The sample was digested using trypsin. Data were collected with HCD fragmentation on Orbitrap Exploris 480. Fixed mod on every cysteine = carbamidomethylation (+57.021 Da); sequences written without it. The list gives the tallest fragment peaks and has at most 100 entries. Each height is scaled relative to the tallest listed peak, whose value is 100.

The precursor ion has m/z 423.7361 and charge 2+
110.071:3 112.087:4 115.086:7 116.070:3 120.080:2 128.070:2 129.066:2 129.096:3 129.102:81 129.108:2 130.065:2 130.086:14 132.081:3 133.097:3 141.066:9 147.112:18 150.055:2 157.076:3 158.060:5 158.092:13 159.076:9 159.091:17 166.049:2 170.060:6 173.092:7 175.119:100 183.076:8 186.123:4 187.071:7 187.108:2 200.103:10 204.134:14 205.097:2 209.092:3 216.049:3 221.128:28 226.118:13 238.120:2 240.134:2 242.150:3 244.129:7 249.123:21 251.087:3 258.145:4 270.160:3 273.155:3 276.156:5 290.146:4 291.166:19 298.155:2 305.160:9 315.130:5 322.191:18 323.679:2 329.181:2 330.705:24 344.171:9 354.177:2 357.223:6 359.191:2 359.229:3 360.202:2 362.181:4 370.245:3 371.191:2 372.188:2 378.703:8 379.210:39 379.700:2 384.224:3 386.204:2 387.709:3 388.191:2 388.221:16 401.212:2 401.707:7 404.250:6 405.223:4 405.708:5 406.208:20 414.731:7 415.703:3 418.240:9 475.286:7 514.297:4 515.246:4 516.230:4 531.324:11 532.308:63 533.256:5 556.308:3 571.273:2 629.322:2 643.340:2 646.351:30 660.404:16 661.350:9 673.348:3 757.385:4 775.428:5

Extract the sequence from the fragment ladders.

The precursor ion (m/z 423.7361, charge 2+) has a neutral mass of 845.458 Da.

Beginning at water plus a proton (19.018), read the y ions from the C-terminus:
y1 147.112: +128.094 = K
y2 204.134: +57.022 = G
y3 291.166: +87.032 = S
y4 404.250: +113.084 = L/I
y5 475.286: +71.036 = A
y6 532.308: +57.022 = G
y7 660.404: +128.096 = K
y8 775.428: +115.024 = D
Beyond the last y ion, up to the whole peptide (MH+): 71.04 = A

b series from the N-terminal end, starting value H+ (1.007):
b? 187.071: +186.064 = a gap that could be W, or A + D, or E + G
b? 372.188: +185.117 = a gap that could be G + K
b? 556.308: +184.120 = a gap that could be A + L/I
b? 643.340: +87.032 = S
The last b ion falls 185.11 short of MH+ minus water, which corresponds to a gap that could be G + K

Peptide match ADKGALSGK; calc. mass 845.461 Da. The ladders do not distinguish L from I.

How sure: 99%
Peak labels:
147.112: y1
204.134: y2
291.166: y3
404.250: y4
475.286: y5
532.308: y6
660.404: y7
330.705: y7++
775.428: y8
388.221: y8++
187.071: b2
372.188: b4
556.308: b6
643.340: b7
129.102: y1-H2O
130.086: y1-NH3
186.123: y2-H2O
187.108: y2-NH3
273.155: y3-H2O
514.297: y6-H2O
258.145: y6-NH3++
322.191: y7-NH3++
379.210: y8-H2O++
354.177: b4-H2O
159.076: a2
414.731: p-H2O++
242.150: internal GAL
329.181: internal GALS
370.245: internal KGAL